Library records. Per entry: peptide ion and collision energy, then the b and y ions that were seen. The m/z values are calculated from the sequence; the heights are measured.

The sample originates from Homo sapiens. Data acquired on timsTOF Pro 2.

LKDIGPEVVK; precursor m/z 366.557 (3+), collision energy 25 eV
357.213, 999 [b3]; 474.292, 765 [y4]
527.319, 624 [b5]; 571.345, 812 [y5]
628.366, 983 [y6]; 753.414, 937 [b7]
856.477, 156 [y8]

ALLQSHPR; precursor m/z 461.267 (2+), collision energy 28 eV
272.172, 102 [y2]; 298.213, 168 [b3]
409.231, 158 [y3]; 426.271, 75 [b4]
496.263, 402 [y4]; 513.303, 44 [b5]
624.321, 669 [y5]; 650.362, 36 [b6]
737.405, 999 [y6]; 747.415, 63 [b7]
850.489, 89 [y7]

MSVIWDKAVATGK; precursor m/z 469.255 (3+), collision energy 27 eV
204.134, 279 [y2]; 318.148, 210 [b3]
337.713, 304 [y7 2+]; 376.219, 412 [y4]
395.227, 197 [y8 2+]; 431.232, 261 [b4]
475.287, 184 [y5]; 488.267, 454 [y9 2+]
544.809, 858 [y10 2+]; 546.325, 300 [y6]
594.343, 506 [y11 2+]; 637.859, 999 [y12 2+]
674.420, 43 [y7]; 732.339, 90 [b6]
789.446, 587 [y8]; 931.471, 146 [b8]
975.526, 412 [y9]; 1030.539, 51 [b9]
1088.610, 227 [y10]

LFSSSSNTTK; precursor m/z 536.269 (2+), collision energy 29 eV
248.160, 94 [y2]; 261.160, 159 [b2]
348.192, 98 [b3]; 349.208, 105 [y3]
463.251, 72 [y4]; 550.283, 91 [y5]
637.315, 110 [y6]; 723.331, 51 [b7]
724.347, 179 [y7]; 811.379, 999 [y8]
958.448, 126 [y9]

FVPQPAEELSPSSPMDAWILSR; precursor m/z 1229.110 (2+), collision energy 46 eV
472.255, 866 [b4]; 488.319, 488 [y4]
674.398, 999 [y5]; 745.436, 244 [y6]
769.388, 710 [b7]; 898.430, 444 [b8]
1098.547, 377 [b10]; 1359.673, 111 [y12]
1446.705, 477 [y13]

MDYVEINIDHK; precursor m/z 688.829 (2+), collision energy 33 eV
247.075, 138 [b2]; 284.172, 247 [y2]
399.199, 477 [y3]; 410.138, 388 [b3]
509.206, 425 [b4]; 512.283, 109 [y4]
626.326, 481 [y5]; 638.249, 206 [b5]
739.410, 699 [y6]; 751.333, 89 [b6]
865.376, 146 [b7]; 868.452, 999 [y7]
967.521, 182 [y8]; 1130.584, 299 [y9]
1245.611, 166 [y10]

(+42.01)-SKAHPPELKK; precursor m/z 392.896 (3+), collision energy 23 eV
330.677, 812 [b6 2+]; 356.224, 999 [y6 2+]
466.241, 988 [b4]; 517.334, 560 [y4]
524.319, 988 [y9 2+]; 614.387, 450 [y5]
711.440, 812 [y6]; 789.389, 230 [b7]
848.499, 121 [y7]; 902.473, 604 [b8]

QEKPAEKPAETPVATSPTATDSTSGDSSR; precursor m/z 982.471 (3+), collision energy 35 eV
349.183, 291 [y3]; 386.203, 208 [b3]
608.263, 350 [y6]; 641.281, 666 [y13 2+]
684.797, 533 [y14 2+]; 789.412, 999 [b15 2+]
811.431, 425 [b7]; 832.928, 891 [b16 2+]
868.900, 83 [y18 2+]; 911.370, 216 [y9]
919.424, 824 [y19 2+]; 967.497, 191 [b19 2+]
983.945, 466 [y20 2+]; 1012.418, 350 [y10]
1067.990, 466 [y22 2+]; 1281.555, 391 [y13]

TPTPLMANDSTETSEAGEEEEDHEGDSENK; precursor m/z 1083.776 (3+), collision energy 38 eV
477.230, 999 [y4]; 510.292, 953 [b5]
649.279, 676 [y6]; 712.370, 353 [b7]
915.380, 538 [y8]; 941.440, 307 [b9]
1269.479, 661 [y23 2+]; 1370.518, 323 [y25 2+]
1427.060, 615 [y26 2+]; 1546.578, 338 [y13]